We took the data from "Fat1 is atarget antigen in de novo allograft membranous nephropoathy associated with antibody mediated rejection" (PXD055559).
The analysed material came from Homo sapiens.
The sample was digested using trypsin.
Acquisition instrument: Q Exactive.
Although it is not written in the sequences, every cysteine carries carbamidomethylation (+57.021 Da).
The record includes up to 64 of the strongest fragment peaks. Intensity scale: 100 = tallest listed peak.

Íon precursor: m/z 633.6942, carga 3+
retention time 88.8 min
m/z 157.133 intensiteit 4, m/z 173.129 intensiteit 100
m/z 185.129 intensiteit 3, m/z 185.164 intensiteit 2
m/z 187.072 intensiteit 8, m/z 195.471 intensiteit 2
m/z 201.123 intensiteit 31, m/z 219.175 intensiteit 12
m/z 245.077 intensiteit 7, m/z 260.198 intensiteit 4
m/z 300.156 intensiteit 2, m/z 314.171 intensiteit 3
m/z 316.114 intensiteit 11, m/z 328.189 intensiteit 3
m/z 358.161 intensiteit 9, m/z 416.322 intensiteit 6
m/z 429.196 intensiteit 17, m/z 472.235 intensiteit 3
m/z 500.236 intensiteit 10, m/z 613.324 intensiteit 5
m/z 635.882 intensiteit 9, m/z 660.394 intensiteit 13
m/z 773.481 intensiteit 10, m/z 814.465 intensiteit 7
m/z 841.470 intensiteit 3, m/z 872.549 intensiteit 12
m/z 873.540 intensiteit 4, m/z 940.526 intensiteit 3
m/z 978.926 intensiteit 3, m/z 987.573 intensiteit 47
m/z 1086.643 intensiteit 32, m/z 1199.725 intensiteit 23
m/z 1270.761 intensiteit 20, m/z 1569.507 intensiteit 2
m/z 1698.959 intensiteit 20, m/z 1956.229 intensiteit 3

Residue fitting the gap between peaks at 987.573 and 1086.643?
The spacing comes out at 99.070. That corresponds to valine (V), residue mass 99.068.

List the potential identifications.
SLADELALVDVLEDK(+28.03)LK
Estimated confidence: probable

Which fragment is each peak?
157.133 → int(LA-CO)
173.129 → a2
185.129 → int(LA)
187.072 → int(AD)
201.123 → b2
245.077 → int(DE)
260.198 → y2
300.156 → int(LAD)
314.171 → int(ELA)
316.114 → int(ADE)
328.189 → int(LVD)
358.161 → int(DEL)
416.322 → y3
429.196 → int(LADE)
635.882 → y11(2+)
660.394 → y5
773.481 → y6
814.465 → y14(2+)
841.470 → y15-NH3(2+)
872.549 → y7
987.573 → y8
1086.643 → y9
1199.725 → y10
1270.761 → y11
1698.959 → y15

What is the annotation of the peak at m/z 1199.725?
The peak at m/z 1199.725 is the ion y10, which here means the last 10 residues (LVDVLEDKLK), charge 1+.

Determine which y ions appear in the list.
y2, y3, y5, y6, y7, y8, y9, y10, y11, y14 and y15.

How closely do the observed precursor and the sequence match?
The error is -0.2 ppm relative to the theoretical m/z of 633.6943.

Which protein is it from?
L-lactate dehydrogenase B chain (LDHB, P07195), residues 44 to 60.